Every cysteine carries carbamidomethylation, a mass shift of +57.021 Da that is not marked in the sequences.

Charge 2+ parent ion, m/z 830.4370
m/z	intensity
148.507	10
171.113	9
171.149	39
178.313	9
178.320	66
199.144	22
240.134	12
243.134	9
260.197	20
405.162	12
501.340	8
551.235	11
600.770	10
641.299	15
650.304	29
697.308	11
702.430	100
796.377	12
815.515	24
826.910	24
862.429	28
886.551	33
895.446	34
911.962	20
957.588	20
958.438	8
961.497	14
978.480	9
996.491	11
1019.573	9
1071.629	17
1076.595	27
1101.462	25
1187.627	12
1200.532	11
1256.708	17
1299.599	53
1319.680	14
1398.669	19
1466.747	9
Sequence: VGSCGQNAALPAFRVL (very likely, 90%)
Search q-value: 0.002
Matched peaks: y6 at 702.430, y8 at 886.551, y7 at 815.515, y9 at 957.588, y10 at 1071.629, y12 at 1256.708, b10 at 958.438

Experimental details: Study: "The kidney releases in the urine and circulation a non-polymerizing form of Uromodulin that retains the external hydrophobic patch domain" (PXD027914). Taxonomy: Homo sapiens. Sample conditions: method: Orbitrap Fusion Lumos, chymotrypsin digest, EThcD. Protein digestion was performed with chymotrypsin. Fragmentation = HCD.